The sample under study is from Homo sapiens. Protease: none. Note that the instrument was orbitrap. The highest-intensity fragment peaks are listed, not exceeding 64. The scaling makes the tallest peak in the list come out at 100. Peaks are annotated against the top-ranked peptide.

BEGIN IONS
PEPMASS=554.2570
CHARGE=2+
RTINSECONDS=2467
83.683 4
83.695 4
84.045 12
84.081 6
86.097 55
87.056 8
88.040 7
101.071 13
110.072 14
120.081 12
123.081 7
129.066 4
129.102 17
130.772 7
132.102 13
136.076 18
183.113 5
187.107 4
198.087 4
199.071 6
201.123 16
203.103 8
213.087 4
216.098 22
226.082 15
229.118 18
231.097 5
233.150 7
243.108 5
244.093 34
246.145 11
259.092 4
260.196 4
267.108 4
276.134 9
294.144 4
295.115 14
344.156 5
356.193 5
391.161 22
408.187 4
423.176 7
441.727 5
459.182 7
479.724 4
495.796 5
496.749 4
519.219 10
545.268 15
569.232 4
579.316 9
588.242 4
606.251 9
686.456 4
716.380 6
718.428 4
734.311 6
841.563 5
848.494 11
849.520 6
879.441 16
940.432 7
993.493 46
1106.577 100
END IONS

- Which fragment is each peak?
  y1+ (132.102), y2+ (246.145), b2+ (244.093), b3+ (391.161), b4+ (519.219), b5+ (606.251), b6+ (734.311), y2-NH3+ (229.118), y3-H2O+ (356.193), b2-H2O+ (226.082), b5-H2O+ (588.242), a1+ (87.056), a2+ (216.098), int. QSQ (344.156), imm E-H2O (84.045), imm L/I (86.097), imm Q (101.071), imm F (120.081)

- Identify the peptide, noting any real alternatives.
  NEFQSQQNI
P(correct): 99%

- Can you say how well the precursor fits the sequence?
  Calculated m/z 554.2569 implies an error of +0.2 ppm.

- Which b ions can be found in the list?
  b2, b3, b4, b5 and b6.